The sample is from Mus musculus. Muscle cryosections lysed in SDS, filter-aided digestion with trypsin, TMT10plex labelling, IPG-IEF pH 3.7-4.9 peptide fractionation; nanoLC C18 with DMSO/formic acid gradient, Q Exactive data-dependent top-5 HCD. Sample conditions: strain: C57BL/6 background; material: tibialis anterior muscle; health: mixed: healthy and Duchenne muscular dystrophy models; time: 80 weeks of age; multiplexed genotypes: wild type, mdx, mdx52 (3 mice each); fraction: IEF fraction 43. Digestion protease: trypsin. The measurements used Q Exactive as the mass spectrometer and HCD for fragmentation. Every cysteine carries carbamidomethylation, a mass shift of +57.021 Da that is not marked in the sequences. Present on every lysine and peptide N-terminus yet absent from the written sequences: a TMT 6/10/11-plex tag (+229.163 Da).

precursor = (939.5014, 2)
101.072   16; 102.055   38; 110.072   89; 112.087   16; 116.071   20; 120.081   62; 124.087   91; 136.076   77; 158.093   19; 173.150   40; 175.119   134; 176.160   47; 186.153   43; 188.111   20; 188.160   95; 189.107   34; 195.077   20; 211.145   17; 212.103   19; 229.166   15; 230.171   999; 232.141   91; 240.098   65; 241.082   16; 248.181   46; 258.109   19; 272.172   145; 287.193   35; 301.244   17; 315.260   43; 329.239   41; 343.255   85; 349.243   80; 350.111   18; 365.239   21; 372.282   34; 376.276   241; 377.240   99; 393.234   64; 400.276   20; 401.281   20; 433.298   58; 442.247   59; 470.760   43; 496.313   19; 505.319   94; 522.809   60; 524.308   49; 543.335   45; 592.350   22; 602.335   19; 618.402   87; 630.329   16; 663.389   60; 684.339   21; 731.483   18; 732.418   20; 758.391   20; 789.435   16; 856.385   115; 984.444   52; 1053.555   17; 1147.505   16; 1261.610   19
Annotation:
376.276: y1
505.319: y2
618.402: y3
731.483: y4
377.240: b1
524.308: b2
684.339: b3
856.385: b5
984.444: b6
1147.505: b7
349.243: a1
496.313: a2
101.072: imm Q
102.055: imm E
120.081: imm F
136.076: imm Y
230.171: cleaved tag
Best hit: FFCGDQYILEK
Conf.: very strong
Lower-ranked matches: none close
Formula: C82[13C]8H134N16[15N]2O23S | Calculated mass: 1876.9799 Da | Precursor mass error: +4.4 ppm | Share of listed intensity explained: 51% | Bond coverage: 9 of 10 | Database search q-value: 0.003 | Protein's organism: Mus musculus | Measured neutral mass: 1876.988 Da